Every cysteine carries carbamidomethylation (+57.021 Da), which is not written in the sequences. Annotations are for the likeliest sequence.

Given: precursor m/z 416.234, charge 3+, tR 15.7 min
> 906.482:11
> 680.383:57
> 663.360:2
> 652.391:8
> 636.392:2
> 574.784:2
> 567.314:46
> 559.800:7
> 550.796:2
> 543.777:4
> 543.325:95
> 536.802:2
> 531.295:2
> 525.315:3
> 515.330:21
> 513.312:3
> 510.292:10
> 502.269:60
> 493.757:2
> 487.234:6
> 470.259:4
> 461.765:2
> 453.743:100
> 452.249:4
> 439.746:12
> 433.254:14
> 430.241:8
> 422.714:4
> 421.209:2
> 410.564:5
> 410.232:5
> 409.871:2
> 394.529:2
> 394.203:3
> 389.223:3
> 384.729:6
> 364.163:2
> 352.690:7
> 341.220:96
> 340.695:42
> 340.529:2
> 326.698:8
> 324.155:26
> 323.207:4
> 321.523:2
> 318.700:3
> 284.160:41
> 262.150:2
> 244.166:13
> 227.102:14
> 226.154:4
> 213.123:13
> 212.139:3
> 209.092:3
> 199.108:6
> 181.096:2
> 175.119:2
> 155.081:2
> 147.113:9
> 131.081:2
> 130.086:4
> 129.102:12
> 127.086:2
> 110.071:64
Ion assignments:
147.113  y1 +K
244.166  y2 +P
341.220  y3 +P
470.259  y4 +E
567.314  y5 +P
284.160  y5++
352.690  y6++ +H
430.241  b4
543.325  b5 +L
680.383  b6 +H
340.695  b6++
389.223  b7++ +P
906.482  b8 +E
453.743  b8++
502.269  b9++ +P
550.796  b10++ +P
129.102  y1-H2O
130.086  y1-NH3
226.154  y2-H2O
323.207  y3-H2O
452.249  y4-H2O
525.315  b5-H2O
663.360  b6-NH3
493.757  b9-NH3++
515.330  a5
652.391  a6
410.232  p-H2O+++
410.564  p-NH3+++
199.108  PE-CO internal
209.092  PE-H2O internal
227.102  PE internal
324.155  PEP internal
364.163  HPE internal
421.209  PEPP internal
110.071  Imm-H
ID: RVSSLHPEPPK [99%]
Mods: none | Calculated monoisotopic mass: 1245.6830 Da | Bonds covered: 7 of 10 | Stretches of unproven order: R1-S4

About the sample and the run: The sample: run type: standard. For these spectra the fragmentation method was HCD. Material: synthetic peptides.